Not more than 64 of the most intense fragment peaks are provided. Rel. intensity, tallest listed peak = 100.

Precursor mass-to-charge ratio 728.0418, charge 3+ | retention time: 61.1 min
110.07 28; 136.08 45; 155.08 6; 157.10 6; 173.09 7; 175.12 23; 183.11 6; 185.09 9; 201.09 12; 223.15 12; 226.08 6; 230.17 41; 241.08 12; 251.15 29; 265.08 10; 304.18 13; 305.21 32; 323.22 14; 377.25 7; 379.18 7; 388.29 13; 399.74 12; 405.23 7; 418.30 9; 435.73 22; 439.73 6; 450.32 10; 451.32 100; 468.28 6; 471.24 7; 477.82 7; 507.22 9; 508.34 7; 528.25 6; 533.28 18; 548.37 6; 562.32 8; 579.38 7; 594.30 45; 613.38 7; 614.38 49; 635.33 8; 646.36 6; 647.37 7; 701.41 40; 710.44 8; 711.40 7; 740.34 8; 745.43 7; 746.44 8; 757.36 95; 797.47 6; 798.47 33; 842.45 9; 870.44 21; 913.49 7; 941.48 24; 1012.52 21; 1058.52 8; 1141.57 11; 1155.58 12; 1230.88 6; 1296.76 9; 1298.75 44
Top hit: HLATGNYLAAEENPSYK[TMTpro] [99%]
Modifications: a TMTpro tag on K17
Chemical formula: C91[13C]7H149N23[15N]2O31
Calculated mass: 2181.1027 Da
Mass error: +0.4 ppm
Explained intensity: 66%
Cleavages seen: 11 of 16
Protein match: Inositol 1,4,5-trisphosphate-gated calcium channel ITPR3 (Itpr3, P70227)
Residues: 308-324
Species: Mus musculus
Precursor neutral mass: 2181.104 Da
Fragment assignments: 451.32 = y1, 614.38 = y2, 701.41 = y3, 798.47 = y4, 399.74 = y4²⁺, 251.15 = b2, 594.30 = b6, 757.36 = b7, 379.18 = b7²⁺, 870.44 = b8, 435.73 = b8²⁺, 941.48 = b9, 471.24 = b9²⁺, 1012.52 = b10, 1141.57 = b11, 304.18 = b3-H2O, 405.23 = b4-H2O, 740.34 = b7-NH3, 223.15 = a2, 842.45 = a8, 913.49 = a9, 155.08 = internal AT-H2O, 157.10 = internal PS-CO, 173.09 = internal AT, 185.09 = internal PS, 201.09 = internal AE, 110.07 = H immonium, 136.08 = Y immonium, 305.21 = intact tag

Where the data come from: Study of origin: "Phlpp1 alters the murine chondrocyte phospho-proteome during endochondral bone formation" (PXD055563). Species: Mus musculus. The sample: material: chondrocytes; extract: total protein (unenriched); fraction: 06. Digestion was done with trypsin. Data were collected on Orbitrap Fusion Lumos.